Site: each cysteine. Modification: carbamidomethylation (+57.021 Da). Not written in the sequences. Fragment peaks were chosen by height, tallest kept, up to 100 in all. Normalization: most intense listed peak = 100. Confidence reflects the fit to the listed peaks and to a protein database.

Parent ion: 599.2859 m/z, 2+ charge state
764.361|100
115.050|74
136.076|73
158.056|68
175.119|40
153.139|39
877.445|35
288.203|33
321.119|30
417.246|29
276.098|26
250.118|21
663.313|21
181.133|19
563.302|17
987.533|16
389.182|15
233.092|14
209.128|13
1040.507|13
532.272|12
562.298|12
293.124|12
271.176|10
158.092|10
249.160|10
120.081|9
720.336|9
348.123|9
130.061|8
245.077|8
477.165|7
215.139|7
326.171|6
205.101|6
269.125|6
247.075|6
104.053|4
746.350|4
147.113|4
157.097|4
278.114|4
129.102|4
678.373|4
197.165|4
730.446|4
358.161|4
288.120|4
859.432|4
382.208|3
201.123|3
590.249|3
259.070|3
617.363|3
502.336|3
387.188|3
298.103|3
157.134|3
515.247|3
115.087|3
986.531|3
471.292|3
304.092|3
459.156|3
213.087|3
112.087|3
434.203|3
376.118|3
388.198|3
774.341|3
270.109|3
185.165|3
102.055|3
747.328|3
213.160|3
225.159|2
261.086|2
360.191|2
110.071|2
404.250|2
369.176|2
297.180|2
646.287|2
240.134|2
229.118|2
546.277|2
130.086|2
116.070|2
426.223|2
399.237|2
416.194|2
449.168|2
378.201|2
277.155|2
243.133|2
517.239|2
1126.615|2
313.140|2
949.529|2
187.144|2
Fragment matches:
ion	m/z
y1 +R	175.119
y2 +L	288.203
y3 +E	417.246
y4 +D	532.272
y5 +M	663.313
y6 +T	764.361
y7 +I	877.445
y8 +Y	1040.507
b1 +(carb)-N	158.056
b2 +Y	321.119
b3 +I	434.203
y1-NH3	158.092
y2-NH3	271.176
y3-H2O	399.237
y4-NH3	515.247
y5-NH3	646.287
y6-H2O	746.350
y6-NH3	747.328
y7-H2O	859.432
b2-NH3	304.092
b3-H2O	416.194
b4-H2O	517.239
a1	130.061
a2	293.124
internal IT-CO	187.144
internal IT	215.139
internal EL	243.133
internal DE	245.077
internal MD	247.075
internal YI-CO	249.160
internal YI	277.155
internal TMD	348.123
internal DEL	358.161
internal YIT-H2O	360.191
internal MDE	376.118
internal YIT	378.201
internal TMDE	477.165
imm. E	102.055
imm. M	104.053
imm. R-NH3	112.087
imm. Y	136.076
Proposed peptide: (carb)-NYITMDELR (99%)
Mods: carbamylation on the N-terminus; Mass error: +6.4 ppm; Matched intensity: 58%; Cleavages seen: 8 of 8; Protein: Alpha-actinin-1 (ACTN1, P12814); Organism: Homo sapiens; Observed mass: 1196.557 Da

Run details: The sample was obtained from Homo sapiens. Sample details: clinical group: histologically normal; time: adult; material: platelets; extract: basic reversed-phase peptide fractionation; method: basic reversed-phase fractionation, LTQ Orbitrap Velos; fraction: 16. Protease for the digest: trypsin. Acquired with HCD fragmentation.